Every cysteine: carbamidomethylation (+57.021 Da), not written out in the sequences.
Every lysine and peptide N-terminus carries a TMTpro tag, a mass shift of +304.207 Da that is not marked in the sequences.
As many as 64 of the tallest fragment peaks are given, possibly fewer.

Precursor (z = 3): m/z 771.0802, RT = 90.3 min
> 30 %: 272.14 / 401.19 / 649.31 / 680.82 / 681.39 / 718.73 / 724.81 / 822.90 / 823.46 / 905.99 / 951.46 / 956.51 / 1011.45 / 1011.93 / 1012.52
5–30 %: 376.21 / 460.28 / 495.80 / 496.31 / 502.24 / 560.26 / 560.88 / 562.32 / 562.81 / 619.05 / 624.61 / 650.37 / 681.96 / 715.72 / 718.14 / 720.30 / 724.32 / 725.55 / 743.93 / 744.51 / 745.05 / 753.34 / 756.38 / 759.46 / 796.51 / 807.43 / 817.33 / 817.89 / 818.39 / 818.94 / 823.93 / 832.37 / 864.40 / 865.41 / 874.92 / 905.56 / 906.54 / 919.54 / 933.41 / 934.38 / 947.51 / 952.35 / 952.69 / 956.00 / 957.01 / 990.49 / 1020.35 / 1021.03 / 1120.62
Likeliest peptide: APLGLYAEQLSGSAFTEPR
Confidence: 0.99
Molecular formula: C98[13C]7H164N24[15N]2O32
Explained intensity: 47%
Bonds covered: 13 of 18
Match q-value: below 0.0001
Taxon: Streptomyces formicae
Neutral mass: 2310.219 Da
Order not fixed by the main ion series: P2-L5, E8-Q9, P18-R19
Fragment assignments:
mz,ion
272.14,y2
376.21,b1
401.19,y3
502.24,y4
624.61,b9++
649.31,y5
650.37,y5 iso1
681.39,b10++
720.30,y6
724.81,b11++
743.93,b12-H2O++
756.38,b5
796.51,b13++
807.43,y7
822.90,b14-H2O++
864.40,y8
865.41,y8 iso1
905.56,b15++
919.54,b6
951.46,y9
952.35,y9 iso1
956.51,b16++
990.49,b7
1011.45,b17-H2O++
1021.03,b17++

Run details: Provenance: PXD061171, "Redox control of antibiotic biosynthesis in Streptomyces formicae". Sample organism: Streptomyces formicae. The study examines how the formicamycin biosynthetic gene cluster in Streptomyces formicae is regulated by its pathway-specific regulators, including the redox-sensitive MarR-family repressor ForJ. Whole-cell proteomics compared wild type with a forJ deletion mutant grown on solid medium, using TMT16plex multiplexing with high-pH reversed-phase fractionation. The sample: material: whole-cell biomass; medium: SFM agar; time: 5 days growth. Cleavage enzyme: trypsin. Spectra were acquired by CID fragmentation; the instrument was Orbitrap Eclipse. The fragment scans are low resolution (about ±0.5 m/z).